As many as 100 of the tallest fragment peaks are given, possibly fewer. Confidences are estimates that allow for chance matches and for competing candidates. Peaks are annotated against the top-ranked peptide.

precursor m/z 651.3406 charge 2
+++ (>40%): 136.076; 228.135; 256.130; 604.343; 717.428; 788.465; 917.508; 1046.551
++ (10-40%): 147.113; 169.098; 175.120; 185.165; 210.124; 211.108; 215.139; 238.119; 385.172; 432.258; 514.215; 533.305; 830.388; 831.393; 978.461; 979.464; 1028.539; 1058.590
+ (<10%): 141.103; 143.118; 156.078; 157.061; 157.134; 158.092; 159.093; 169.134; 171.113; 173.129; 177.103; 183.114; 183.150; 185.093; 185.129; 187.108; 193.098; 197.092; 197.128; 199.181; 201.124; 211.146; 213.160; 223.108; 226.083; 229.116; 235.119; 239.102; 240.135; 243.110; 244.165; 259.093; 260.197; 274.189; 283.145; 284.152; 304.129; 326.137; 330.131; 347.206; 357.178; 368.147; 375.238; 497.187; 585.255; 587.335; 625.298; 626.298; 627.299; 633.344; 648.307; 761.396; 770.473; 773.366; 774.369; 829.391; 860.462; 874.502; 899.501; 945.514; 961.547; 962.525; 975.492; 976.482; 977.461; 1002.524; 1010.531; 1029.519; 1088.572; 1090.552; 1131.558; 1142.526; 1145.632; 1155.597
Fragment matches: 175.120 y1; 274.189 y2; 375.238 y3; 432.258 y4; 533.305 y5; 604.343 y6; 717.428 y7; 788.465 y8; 917.508 y9; 1046.551 y10; 157.061 b1; 256.130 b2; 385.172 b3; 514.215 b4; 585.255 b5; 158.092 y1-NH3; 899.501 y9-H2O; 1028.539 y10-H2O; 1029.519 y10-NH3; 238.119 b2-H2O; 239.102 b2-NH3; 368.147 b3-NH3; 497.187 b4-NH3; 228.135 a2; 357.178 a3; 157.134 int AI-CO; 173.129 int TV-CO; 183.114 int TV-H2O; 185.129 int AI; 201.124 int TV; 259.093 int EE; 330.131 int EEA
Leading candidate: (ac)-NVEEAIATGTVR (prob. 0.75)

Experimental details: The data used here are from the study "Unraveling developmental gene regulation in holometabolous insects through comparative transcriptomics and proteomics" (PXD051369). Species of origin: Bombyx mori. Experimental condition: material: whole animal; time: pupa, day 3 post-pupation; stage: pupa. Peptides were produced with trypsin as the protease. For these measurements the instrument was Orbitrap Exploris 480 and fragmentation was done by HCD.